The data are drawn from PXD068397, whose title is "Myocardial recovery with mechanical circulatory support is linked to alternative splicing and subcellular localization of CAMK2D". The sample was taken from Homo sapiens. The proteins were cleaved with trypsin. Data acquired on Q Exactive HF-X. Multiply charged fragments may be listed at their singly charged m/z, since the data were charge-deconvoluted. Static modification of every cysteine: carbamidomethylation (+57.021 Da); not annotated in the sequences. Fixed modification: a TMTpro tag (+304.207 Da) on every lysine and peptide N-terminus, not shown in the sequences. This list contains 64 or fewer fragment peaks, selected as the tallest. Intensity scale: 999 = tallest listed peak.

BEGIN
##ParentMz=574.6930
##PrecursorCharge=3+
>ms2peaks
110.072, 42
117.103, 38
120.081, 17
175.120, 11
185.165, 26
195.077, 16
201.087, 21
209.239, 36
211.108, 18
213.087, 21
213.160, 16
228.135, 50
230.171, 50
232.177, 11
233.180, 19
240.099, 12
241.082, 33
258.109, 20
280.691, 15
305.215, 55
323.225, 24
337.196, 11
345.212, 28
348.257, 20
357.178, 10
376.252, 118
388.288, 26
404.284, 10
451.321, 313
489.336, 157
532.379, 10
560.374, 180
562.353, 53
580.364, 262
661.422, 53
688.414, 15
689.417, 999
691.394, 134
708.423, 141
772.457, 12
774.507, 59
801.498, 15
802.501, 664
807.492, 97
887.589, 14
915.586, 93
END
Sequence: ALAELIVQEK (99%)
Modified residues: only the fixed ones; Molecular formula: C66[13C]14H138N14[15N]4O22; Calculated monoisotopic mass: 1721.0584 Da; Protein match: Myosin-binding protein C, cardiac-type (MYBPC3, Q14896); Location: 534-543; Taxon: Homo sapiens; Cleavage: one end was not made by the enzyme
Annotation:
  689.417 b4
  802.501 b5
  451.321 y1
  580.364 y2
  560.374 b3
  489.336 b2
  708.423 y3
  691.394 y3-NH3
  376.252 b1
  807.492 y4
  915.586 b6
  774.507 a5
  305.215 cleaved tag
  661.422 a4
  562.353 y2-H2O
  228.135 internal VQ
  185.165 internal IV-CO
  201.087 internal AE
  258.109 internal QE
  348.257 a1
  213.160 internal IV
  887.589 a6
  240.099 internal QE-H2O
  532.379 a3
  357.178 internal VQE